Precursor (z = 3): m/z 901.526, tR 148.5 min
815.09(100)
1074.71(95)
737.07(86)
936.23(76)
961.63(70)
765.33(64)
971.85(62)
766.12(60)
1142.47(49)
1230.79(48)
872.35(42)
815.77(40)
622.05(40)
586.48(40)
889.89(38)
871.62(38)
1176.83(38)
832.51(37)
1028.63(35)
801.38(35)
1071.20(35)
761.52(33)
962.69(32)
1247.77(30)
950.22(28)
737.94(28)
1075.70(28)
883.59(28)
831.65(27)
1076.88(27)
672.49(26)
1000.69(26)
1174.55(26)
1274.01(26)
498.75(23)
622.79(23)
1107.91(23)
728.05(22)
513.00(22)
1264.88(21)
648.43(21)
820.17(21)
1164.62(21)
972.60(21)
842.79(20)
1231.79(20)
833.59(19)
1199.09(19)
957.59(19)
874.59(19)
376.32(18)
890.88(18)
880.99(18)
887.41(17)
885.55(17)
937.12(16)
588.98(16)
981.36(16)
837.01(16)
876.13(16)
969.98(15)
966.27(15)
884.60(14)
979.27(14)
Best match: (+229.16)-IK(+229.16)PNIFATEGVIEALC(+57.02)SLLR
Confidence: 99%
Modifications: a TMT 6/10/11-plex tag on the N-terminus, a TMT 6/10/11-plex tag on K2 and carbamidomethylation on C16
Molecular formula: C117[13C]8H210N28[15N]2O33S
Theoretical neutral mass: 2701.5606 Da
Bond coverage: 10 of 19
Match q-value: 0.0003
From protein: Integrator complex subunit 1 (INTS1, Q8N201)
Protein positions: 170-189
Species: Homo sapiens
Neutral mass: 2701.556 Da
What each peak is: b5++ = 513.00; b6++ = 586.48; b7++ = 622.05; y5+ = 648.43; b9++ = 737.07; y6+ = 761.52; b11++ = 815.09; y7+ = 832.51; y7+ iso1 = 833.59; b12++ = 871.62; b13++ = 936.23; y8+ = 961.63; y8+ iso1 = 962.69; b14++ = 971.85; y9+ = 1074.71; y9+ iso1 = 1075.70; y11+ = 1230.79; y11+ iso1 = 1231.79; b19++ = 1264.88

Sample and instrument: The sample is from Homo sapiens. The proteins were cleaved with trypsin. Fragmentation: CID; instrument: Orbitrap Fusion. Fragments were measured at unit resolution, so match them within 0.5 m/z.